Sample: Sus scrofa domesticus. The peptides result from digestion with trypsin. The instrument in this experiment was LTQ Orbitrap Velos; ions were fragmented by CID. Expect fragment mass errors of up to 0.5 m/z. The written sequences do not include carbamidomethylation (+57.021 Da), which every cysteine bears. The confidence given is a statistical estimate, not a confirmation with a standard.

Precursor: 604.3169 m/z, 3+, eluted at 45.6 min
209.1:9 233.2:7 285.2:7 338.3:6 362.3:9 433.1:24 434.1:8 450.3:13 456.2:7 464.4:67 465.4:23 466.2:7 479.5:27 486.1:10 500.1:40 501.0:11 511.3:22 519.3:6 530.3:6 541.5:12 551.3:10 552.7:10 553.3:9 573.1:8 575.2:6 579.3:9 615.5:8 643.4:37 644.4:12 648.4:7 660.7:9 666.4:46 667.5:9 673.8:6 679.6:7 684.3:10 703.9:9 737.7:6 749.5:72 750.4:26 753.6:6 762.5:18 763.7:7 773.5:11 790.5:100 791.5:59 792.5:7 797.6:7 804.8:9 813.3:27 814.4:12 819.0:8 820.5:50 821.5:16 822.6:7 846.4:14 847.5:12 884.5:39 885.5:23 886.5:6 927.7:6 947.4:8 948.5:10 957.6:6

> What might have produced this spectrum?
1. RIYPLFHAM(+15.99)SLQYR (confidence 0.99)

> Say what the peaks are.
b6 at 790.5 | b7++ at 464.4 | b6 13C at 791.5 | y5 at 666.4 | b8++ at 500.1 | y7 at 884.5 | b5 at 643.4 | y6 at 813.3 | y7 13C at 885.5 | y8++ at 511.3 | a6 or y12-H2O++ at 762.5 | b5 13C at 644.4 | y6 13C at 814.4 | b6-NH3 at 773.5 | y5 13C at 667.5 | y4 at 579.3 | b13++ or y13-H2O++ at 819.0 | y5-H2O at 648.4 | b4 at 530.3 | y2 at 338.3